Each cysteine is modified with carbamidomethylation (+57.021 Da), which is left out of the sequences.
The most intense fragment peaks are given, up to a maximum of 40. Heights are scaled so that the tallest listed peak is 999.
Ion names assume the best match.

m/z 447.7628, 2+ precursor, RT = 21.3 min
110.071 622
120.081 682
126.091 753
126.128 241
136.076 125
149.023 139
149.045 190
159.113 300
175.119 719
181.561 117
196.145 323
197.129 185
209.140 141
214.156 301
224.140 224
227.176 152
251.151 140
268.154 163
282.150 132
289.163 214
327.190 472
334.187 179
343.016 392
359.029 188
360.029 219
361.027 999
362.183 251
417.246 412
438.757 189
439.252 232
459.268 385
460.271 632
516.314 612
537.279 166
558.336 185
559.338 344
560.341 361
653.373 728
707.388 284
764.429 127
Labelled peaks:
mz,ion
110.07,imm. H
175.12,y1
214.16,a2
224.14,b2-H2O
251.15,int LH
327.19,y5²⁺
362.18,b3-NH3
417.25,y3
438.76,precursor-H2O²⁺
439.25,precursor-NH3²⁺
460.27,b4-H2O
516.31,y4
653.37,y5
Possible identities:
1. QLHVLER	99%
Modifications: none; Molecular formula: C39H67N13O11; Calculated mass: 893.5083 Da; Precursor mass error: +3.1 ppm; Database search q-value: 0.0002; From protein: Protein ERP3 (ERP3, Q12403); Protein positions: 162-168; Stretches of unproven order: Q1-L2, L5-E6

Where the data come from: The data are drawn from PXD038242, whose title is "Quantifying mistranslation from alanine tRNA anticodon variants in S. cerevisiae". The origin of the sample is Saccharomyces cerevisiae. Experimental condition: material: cells; medium: medium lacking leucine and uracil. The peptides result from digestion with trypsin. Fragment spectra were generated by HCD and measured on Orbitrap Eclipse.